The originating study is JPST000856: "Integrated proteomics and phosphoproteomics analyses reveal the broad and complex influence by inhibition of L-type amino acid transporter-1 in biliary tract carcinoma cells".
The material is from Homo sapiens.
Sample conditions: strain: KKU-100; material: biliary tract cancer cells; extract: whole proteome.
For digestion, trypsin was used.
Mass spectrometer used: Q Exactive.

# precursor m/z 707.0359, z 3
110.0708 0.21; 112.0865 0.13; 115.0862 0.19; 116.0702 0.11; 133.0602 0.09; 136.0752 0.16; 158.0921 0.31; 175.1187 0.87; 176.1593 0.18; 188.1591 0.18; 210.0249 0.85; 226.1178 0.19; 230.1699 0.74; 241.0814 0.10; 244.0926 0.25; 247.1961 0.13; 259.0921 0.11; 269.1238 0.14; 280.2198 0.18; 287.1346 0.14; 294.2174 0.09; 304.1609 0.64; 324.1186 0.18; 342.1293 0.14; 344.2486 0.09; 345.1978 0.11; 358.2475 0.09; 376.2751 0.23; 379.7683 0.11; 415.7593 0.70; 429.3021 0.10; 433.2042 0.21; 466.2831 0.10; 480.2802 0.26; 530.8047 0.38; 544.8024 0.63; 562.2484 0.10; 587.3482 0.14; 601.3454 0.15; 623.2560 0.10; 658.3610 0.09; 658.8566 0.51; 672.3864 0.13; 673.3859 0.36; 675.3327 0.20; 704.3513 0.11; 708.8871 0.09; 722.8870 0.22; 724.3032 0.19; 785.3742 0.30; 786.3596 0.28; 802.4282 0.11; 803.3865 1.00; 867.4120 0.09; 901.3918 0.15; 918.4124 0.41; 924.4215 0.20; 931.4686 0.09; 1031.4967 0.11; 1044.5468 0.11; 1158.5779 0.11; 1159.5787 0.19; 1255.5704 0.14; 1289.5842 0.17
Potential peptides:
  (tmt)-K(tmt)QDEEIN(deam)QIEEER (prob. 99%)
Formula: C83[13C]8H149N21[15N]2O34 | Monoisotopic mass: 2118.0846 Da | Precursor error: +0.6 ppm | Share of listed intensity explained: 58% | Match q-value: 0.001 | From protein: SH2 domain-containing protein 4A (SH2D4A, Q9H788) | Location: 206-218 | Protein's organism: Homo sapiens | Observed mass: 2118.086 Da | Order taken from the database: none
Peak identities:
* 803.3865 = y6
* 175.1187 = y1
* 230.1699 = cleaved tag
* 415.7593 = b3(2+)
* 304.1609 = y2
* 544.8024 = b5(2+)
* 658.8566 = b7(2+)
* 918.4124 = y7
* 158.0921 = y1-NH3
* 785.3742 = y6-H2O
* 786.3596 = y6-NH3
* 480.2802 = b4(2+)
* 244.0926 = int. QD
* 722.8870 = b8(2+)
* 433.2042 = y3
* 675.3327 = y5
* 1289.5842 = y10
* 901.3918 = y7-NH3
* 601.3454 = b6(2+)
* 287.1346 = y2-NH3
* 112.0865 = Imm-R-NH3
* 1031.4967 = y8
* 259.0921 = int. EE
* 241.0814 = int. EE-H2O
* 562.2484 = y4
* 294.2174 = b1(2+)
* 358.2475 = b2(2+)